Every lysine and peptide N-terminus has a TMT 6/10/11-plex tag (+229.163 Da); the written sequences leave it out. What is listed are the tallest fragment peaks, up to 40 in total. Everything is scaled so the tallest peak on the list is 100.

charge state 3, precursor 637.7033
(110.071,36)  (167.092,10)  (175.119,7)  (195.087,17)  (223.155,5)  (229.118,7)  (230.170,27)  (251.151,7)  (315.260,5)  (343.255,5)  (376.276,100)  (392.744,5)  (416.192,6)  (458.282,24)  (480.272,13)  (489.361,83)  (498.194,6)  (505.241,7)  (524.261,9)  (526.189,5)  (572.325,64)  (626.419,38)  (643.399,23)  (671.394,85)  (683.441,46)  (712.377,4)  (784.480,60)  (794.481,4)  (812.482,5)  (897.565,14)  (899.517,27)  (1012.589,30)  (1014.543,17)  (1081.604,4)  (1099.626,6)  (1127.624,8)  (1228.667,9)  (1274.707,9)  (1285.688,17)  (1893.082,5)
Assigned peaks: 376.276 (y1), 489.361 (y2), 626.419 (y3), 683.441 (y4), 812.482 (y5), 899.517 (y6), 1014.543 (y7), 1127.624 (y8), 343.255 (b1), 458.282 (b2), 572.325 (b3), 671.394 (b4), 784.480 (b5), 897.565 (b6), 1012.589 (b7), 1099.626 (b8), 1228.667 (b9), 1285.688 (b10), 794.481 (y5-H2O), 1081.604 (b8-H2O), 315.260 (a1), 643.399 (a4), 167.092 (internal-GH-CO), 195.087 (internal-GH), 223.155 (internal-HI-CO), 229.118 (internal-LD), 251.151 (internal-HI), 110.071 (imm. H), 230.170 (cleaved tag)
Likeliest peptide: LDNVLLDSEGHIK
Chance of being right: 0.99
Modifications: only the fixed ones
Calculated monoisotopic mass: 1910.0879 Da
Backbone bonds with an ion: 12 of 12
From protein: Protein kinase C iota type (PRKCI, A0A8P0NG95)

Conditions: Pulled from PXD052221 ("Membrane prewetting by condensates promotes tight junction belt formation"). Sample species: Canis lupus familiaris. Sample details: strain: MDCK-II. Proteolysis was carried out with trypsin. What were the spectra measured on? Orbitrap Fusion Lumos.